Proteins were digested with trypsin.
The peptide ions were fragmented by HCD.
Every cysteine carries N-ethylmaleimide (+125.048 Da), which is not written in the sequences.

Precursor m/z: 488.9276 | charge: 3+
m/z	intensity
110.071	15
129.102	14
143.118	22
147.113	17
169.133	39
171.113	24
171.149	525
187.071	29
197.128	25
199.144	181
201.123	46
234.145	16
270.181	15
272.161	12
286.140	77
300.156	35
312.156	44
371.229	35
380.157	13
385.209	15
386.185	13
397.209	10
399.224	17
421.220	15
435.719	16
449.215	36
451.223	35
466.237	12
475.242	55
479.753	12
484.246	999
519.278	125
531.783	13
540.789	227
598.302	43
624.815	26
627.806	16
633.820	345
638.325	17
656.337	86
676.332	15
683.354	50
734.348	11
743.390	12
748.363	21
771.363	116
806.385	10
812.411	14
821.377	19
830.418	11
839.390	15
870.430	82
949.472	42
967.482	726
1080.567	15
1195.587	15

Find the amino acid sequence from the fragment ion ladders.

A precursor at m/z 488.9276 with charge 3+ means a neutral mass of 1463.761 Da.

y ladder as read from the C-terminus, with water plus a proton (19.018) as the base:
y1 147.113: +128.095 = K
y2 234.145: +87.032 = S
y 519.278: +285.133 = a gap, perhaps E + R, or V + W
y 656.337: +137.059 = H
y 771.363: +115.026 = D
y 870.430: +99.067 = V
y 967.482: +97.052 = P
y 1080.567: +113.085 = L/I
y 1195.587: +115.020 = D
Last y ion to MH+: 269.18 = a gap, perhaps L/I + R

Stepping through the b ions from the N-terminus, beginning from a proton (1.007):
b2 199.144: +198.137 = possibly V + V
b3 270.181: +71.037 = A
b4 385.209: +115.028 = D

Together the steps give (198.137 Da)ADLPVDH(285.133 Da)SK, with each open stretch written as its mass. L is written for L/I.

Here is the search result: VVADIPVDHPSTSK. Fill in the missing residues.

VV weighs 198.137, for the gap of 198.137.
PST weighs 285.132, for the gap of 285.133.
Calculated mass 1463.762 Da; observed 1463.761 Da.

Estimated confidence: secure
Matched peaks: 110.071 = H immonium, 129.102 = y(1)-H2O, 143.118 = VA-CO internal, 147.113 = y(1), 169.133 = PV-CO internal, 171.113 = VA internal, 171.149 = a(2), 187.071 = AD internal, 197.128 = PV internal, 199.144 = b(2), 234.145 = y(2), 270.181 = b(3), 286.140 = VAD internal, 300.156 = ADI internal, 312.156 = PVD internal, 385.209 = b(4), 386.185 = y(7)^2, 397.209 = ADIP internal, 399.224 = VADI internal, 435.719 = y(8)^2, 449.215 = PVDH internal, 475.242 = y(9)-H2O^2, 484.246 = y(9)^2, 519.278 = y(5), 531.783 = y(10)-H2O^2, 540.789 = y(10)^2, 598.302 = y(11)^2, 624.815 = y(12)-H2O^2, 633.820 = y(12)^2, 638.325 = y(6)-H2O, 656.337 = y(6), 683.354 = y(13)^2, 771.363 = y(7), 870.430 = y(8), 949.472 = y(9)-H2O, 967.482 = y(9), 1080.567 = y(10), 1195.587 = y(11)